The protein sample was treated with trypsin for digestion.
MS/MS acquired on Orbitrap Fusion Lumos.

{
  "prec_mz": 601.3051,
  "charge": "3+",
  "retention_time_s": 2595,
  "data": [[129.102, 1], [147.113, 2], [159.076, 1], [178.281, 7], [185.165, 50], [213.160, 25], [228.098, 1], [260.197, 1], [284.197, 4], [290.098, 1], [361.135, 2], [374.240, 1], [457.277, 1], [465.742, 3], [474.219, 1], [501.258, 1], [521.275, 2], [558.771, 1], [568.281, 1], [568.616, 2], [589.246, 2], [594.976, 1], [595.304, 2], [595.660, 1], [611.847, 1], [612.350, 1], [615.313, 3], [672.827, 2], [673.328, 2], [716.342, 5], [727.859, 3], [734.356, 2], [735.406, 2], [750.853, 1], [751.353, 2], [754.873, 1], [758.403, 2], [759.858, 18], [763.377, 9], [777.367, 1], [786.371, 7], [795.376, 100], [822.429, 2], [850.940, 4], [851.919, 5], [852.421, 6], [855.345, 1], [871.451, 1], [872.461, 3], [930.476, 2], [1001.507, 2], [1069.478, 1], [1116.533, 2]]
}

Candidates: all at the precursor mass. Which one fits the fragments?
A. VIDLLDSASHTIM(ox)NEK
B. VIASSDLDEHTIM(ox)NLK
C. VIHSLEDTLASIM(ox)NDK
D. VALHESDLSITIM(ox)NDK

B
Match counts for b and y ions: 5 for A, 18 for B, 4 for C and 4 for D.

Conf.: near certain
Matched peaks: y1-H2O (129.102) | y1 (147.113) | internal AS (159.076) | a2 (185.165) | b2 (213.160) | y2 (260.197) | b3 (284.197) | internal SSD (290.098) | internal ASSD (361.135) | y3 (374.240) | y4-CH4SO (457.277) | y8²⁺ (501.258) | y4 (521.275) | y9²⁺ (558.771) | y15³⁺ (568.281) | prec-H2O³⁺ (595.304) | y10²⁺ (615.313) | y11²⁺ (672.827) | y11²⁺+i (673.328) | y12²⁺ (716.342) | y13-CH4SO²⁺ (727.859) | y6 (735.406) | y13-H2O²⁺ (750.853) | y13-H2O²⁺+i (751.353) | y13²⁺ (759.858) | y14-CH4SO²⁺ (763.377) | y14-H2O²⁺ (786.371) | y14²⁺ (795.376) | y15²⁺ (851.919) | y15²⁺+i (852.421) | y7 (872.461) | y8 (1001.507) | y9 (1116.533)